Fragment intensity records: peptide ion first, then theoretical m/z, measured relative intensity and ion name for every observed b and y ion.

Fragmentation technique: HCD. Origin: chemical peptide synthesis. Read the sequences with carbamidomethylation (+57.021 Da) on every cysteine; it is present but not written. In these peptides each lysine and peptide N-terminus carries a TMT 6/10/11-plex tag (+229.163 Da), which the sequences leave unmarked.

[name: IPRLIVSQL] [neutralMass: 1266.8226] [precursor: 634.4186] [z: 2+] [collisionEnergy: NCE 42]
m/z (Th) | norm. int. | Ion
:-: | :-: | :-:
132.102 | 10 | y1
260.160 | 9 | y2
343.254 | 100 | b1
347.193 | 7 | y3
355.250 | 17 | b4^2
411.792 | 27 | b5^2
440.307 | 1 | b2
446.261 | 2 | y4
461.326 | 20 | b6^2
463.295 | 41 | y8^2
504.842 | 30 | b7^2
568.871 | 32 | b8^2
596.408 | 6 | b3
709.492 | 4 | b4
822.576 | 11 | b5
828.530 | 2 | y7
921.645 | 8 | b6
925.583 | 82 | y8
1008.677 | 8 | b7
1136.735 | 2 | b8
$$$$

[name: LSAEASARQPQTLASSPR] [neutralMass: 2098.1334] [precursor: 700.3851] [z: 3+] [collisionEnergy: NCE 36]
m/z (Th) | norm. int. | Ion
:-: | :-: | :-:
272.172 | 15 | y2
315.682 | 1 | y6^2
343.254 | 24 | b1
359.204 | 5 | y3
430.286 | 10 | b2
446.236 | 9 | y4
478.762 | 8 | y9^2
501.323 | 10 | b3
508.290 | 40 | b8^2
517.273 | 12 | y5
542.791 | 2 | y10^2
572.320 | 17 | b9^2
620.841 | 4 | y11^2
630.357 | 43 | y6
656.360 | 4 | y12^2
684.875 | 9 | b11^2
699.876 | 4 | y13^2
701.403 | 100 | b5
731.405 | 16 | y7
735.399 | 57 | b12^2
788.435 | 17 | b6
791.941 | 15 | b13^2
799.916 | 6 | y15^2
827.460 | 18 | b14^2
835.434 | 10 | y16^2
859.472 | 16 | b7
870.976 | 20 | b15^2
878.950 | 46 | y17^2
914.492 | 16 | b16^2
956.516 | 65 | y9
963.018 | 12 | b17^2
1015.573 | 3 | b8
1084.575 | 20 | y10
1143.632 | 1 | b9
$$$$

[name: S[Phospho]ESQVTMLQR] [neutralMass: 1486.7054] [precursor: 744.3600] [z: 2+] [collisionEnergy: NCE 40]
m/z (Th) | norm. int. | Ion
:-: | :-: | :-:
175.119 | 100 | y1
303.178 | 12 | y2
397.169 | 14 | b1
416.262 | 13 | y3
526.211 | 4 | b2
547.302 | 13 | y4
648.350 | 19 | y5
741.302 | 9 | b4
747.418 | 14 | y6
840.370 | 4 | b5
875.477 | 8 | y7
962.509 | 24 | y8
1091.551 | 11 | y9
$$$$

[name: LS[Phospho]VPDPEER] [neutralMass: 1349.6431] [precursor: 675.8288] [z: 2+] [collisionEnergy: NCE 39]
m/z (Th) | norm. int. | Ion
:-: | :-: | :-:
175.119 | 20 | y1
304.162 | 31 | y2
343.254 | 15 | b1
510.253 | 2 | b2
530.257 | 100 | y4
609.321 | 1 | b3
742.337 | 2 | y6
821.401 | 4 | b5
841.405 | 1 | y7
$$$$

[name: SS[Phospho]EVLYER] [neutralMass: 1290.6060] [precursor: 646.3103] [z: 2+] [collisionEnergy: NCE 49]
m/z (Th) | norm. int. | Ion
:-: | :-: | :-:
175.119 | 100 | y1
304.162 | 13 | y2
317.202 | 17 | b1
467.225 | 7 | y3
484.201 | 3 | b2
580.309 | 6 | y4
613.243 | 4 | b3
679.377 | 13 | y5
712.312 | 7 | b4
$$$$

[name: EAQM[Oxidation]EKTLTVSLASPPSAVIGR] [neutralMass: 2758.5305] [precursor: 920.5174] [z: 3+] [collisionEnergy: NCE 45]
m/z (Th) | norm. int. | Ion
:-: | :-: | :-:
175.119 | 61 | y1
232.140 | 22 | y2
345.224 | 21 | y3
359.213 | 100 | b1
398.737 | 6 | y8^2
430.250 | 65 | b2
444.293 | 12 | y4
515.330 | 17 | y5
558.308 | 67 | b3
596.326 | 6 | b6^2
602.362 | 20 | y6
646.850 | 5 | b7^2
699.415 | 45 | y7
703.392 | 5 | b8^2
753.916 | 8 | b9^2
796.468 | 95 | y8
846.966 | 6 | b11^2
883.500 | 48 | y9
954.537 | 43 | y10
1067.621 | 22 | y11
1154.653 | 42 | y12
1158.630 | 6 | b18^2
1253.721 | 23 | y13
1354.769 | 20 | y14
1467.853 | 13 | y15
$$$$

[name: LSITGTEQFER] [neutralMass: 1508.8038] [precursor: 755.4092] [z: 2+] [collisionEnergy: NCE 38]
m/z (Th) | norm. int. | Ion
:-: | :-: | :-:
175.119 | 100 | y1
304.162 | 8 | y2
343.254 | 69 | b1
430.286 | 66 | b2
451.230 | 9 | y3
543.370 | 32 | b3
579.289 | 36 | y4
644.418 | 23 | b4
701.440 | 17 | b5
708.331 | 6 | y5
802.487 | 18 | b6
809.379 | 4 | y6
866.400 | 14 | y7
931.530 | 25 | b7
967.448 | 25 | y8
1059.588 | 18 | b8
1080.532 | 11 | y9
1167.564 | 47 | y10
1206.657 | 5 | b9
1335.699 | 12 | b10
$$$$

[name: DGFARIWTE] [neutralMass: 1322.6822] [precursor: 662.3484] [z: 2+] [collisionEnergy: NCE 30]
m/z (Th) | norm. int. | Ion
:-: | :-: | :-:
148.060 | 12 | y1
249.108 | 65 | y2
345.197 | 100 | b1
388.716 | 99 | b5^2
402.219 | 11 | b2
435.187 | 16 | y3
445.258 | 24 | b6^2
538.298 | 58 | b7^2
548.271 | 3 | y4
549.287 | 25 | b3
588.822 | 97 | b8^2
620.324 | 15 | b4
704.373 | 6 | y5
775.410 | 8 | y6
776.425 | 7 | b5
922.478 | 6 | y7
979.500 | 61 | y8
$$$$

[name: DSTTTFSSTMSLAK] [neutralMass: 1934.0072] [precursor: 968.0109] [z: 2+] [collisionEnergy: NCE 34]
m/z (Th) | norm. int. | Ion
:-: | :-: | :-:
345.197 | 51 | b1
376.276 | 100 | y1
432.229 | 16 | b2
447.313 | 45 | y2
533.277 | 21 | b3
560.397 | 16 | y3
634.325 | 19 | b4
647.429 | 25 | y4
735.372 | 21 | b5
778.469 | 16 | y5
879.517 | 12 | y6
882.441 | 21 | b6
966.549 | 16 | y7
969.473 | 38 | b7
1053.581 | 21 | y8
1056.505 | 7 | b8
1200.650 | 14 | y9
1301.697 | 11 | y10
$$$$

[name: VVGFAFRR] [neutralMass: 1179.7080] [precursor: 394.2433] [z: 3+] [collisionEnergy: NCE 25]
m/z (Th) | norm. int. | Ion
:-: | :-: | :-:
166.114 | 2 | y2^2
175.119 | 100 | y1
239.648 | 9 | y3^2
275.166 | 13 | y4^2
329.239 | 23 | b1
331.220 | 6 | y2
348.701 | 6 | y5^2
377.211 | 5 | y6^2
426.746 | 21 | y7^2
428.307 | 12 | b2
478.288 | 13 | y3
485.328 | 94 | b3
503.805 | 54 | b7^2
549.326 | 10 | y4
632.397 | 48 | b4
696.394 | 3 | y5
703.434 | 16 | b5
753.415 | 4 | y6
850.502 | 6 | b6
852.484 | 6 | y7
$$$$

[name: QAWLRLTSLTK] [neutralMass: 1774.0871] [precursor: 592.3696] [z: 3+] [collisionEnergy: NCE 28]
m/z (Th) | norm. int. | Ion
:-: | :-: | :-:
376.276 | 50 | y1
442.769 | 100 | b5^2
477.323 | 100 | y2
709.440 | 100 | y10^2
$$$$